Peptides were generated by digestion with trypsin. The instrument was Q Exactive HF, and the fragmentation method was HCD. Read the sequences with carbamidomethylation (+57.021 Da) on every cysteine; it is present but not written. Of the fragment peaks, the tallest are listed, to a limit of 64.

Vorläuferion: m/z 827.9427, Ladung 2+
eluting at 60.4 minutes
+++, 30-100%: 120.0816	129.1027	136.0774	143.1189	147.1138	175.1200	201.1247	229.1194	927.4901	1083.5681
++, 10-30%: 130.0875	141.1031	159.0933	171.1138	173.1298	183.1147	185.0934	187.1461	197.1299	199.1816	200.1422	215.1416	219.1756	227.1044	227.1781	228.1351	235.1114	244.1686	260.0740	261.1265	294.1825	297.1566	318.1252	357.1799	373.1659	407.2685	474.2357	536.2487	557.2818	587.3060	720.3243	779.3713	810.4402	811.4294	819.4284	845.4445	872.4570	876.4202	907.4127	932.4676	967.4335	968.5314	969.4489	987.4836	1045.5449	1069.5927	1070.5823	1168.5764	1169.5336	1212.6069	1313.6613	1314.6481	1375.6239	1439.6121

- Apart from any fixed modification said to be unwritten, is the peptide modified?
  Yes. Reportable: formylation on K6.

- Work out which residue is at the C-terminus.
  Lysine, written K.

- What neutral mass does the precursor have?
  Evaluating 2 × (m/z − 1.00728) gives 1653.871 Da.

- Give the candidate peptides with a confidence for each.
  LDLTEK(fo)DYEILFK (highly likely, 90%)

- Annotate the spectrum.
  imm F 120.0816 | y1-H2O+ 129.1027 | y1-NH3+ 130.0875 | imm Y 136.0774 | y1+ 147.1138 | a2+ 201.1247 | b2+ 229.1194 | y2+ 294.1825 | y3+ 407.2685 | prec-NH3++ 819.4284 | y7+ 927.4901 | y8+ 1083.5681 | y9+ 1212.6069 | y10+ 1313.6613

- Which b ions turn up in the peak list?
  b2.

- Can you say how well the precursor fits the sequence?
  Calculated m/z: 827.9324; error: +12.5 ppm.

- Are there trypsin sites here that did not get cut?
  Missed cleavages: none.

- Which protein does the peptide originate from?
  Gamma-glutamyl hydrolase (GGH, Q92820), residues 76 to 88.